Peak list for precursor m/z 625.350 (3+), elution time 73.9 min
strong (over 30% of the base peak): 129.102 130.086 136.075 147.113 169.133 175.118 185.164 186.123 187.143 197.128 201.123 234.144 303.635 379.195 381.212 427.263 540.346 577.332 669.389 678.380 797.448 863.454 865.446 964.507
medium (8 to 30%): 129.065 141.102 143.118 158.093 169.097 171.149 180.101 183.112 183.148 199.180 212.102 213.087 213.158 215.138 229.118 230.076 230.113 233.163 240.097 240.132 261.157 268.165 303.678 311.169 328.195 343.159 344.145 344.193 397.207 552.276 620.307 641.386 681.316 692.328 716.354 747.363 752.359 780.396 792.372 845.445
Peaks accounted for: y1 = 147.113; y2 = 234.144; y3 = 381.212; y5 = 577.332; y6 = 678.380; y8 = 863.454; y9 = 964.507; b3 = 328.195; b4 = 427.263; b5 = 540.346; b6 = 669.389; b7 = 797.448; y1-H2O = 129.102; y1-NH3 = 130.086; y8-H2O = 845.445; b3-NH3 = 311.169; int. PVF = 344.193
Top hit: AAK[Carbamidomethyl]VLEQLTGQTPVFSK
Assignment confidence: 70%
Close rivals: [Carbamidomethyl]-AAKVLEQLTGQTPVFSK (confidence 20%)
The doubt is over which residue is modified.
Measured neutral mass: 1873.028 Da

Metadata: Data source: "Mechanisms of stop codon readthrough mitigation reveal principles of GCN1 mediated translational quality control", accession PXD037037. The study's record names Caenorhabditis elegans and Homo sapiens. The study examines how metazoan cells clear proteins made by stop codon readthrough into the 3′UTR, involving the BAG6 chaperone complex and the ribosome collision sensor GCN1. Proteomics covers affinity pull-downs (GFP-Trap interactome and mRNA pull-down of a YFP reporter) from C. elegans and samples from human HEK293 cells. The enzyme used for digestion was trypsin. The fragmentation method was HCD, and the measurements were made on Q Exactive HF.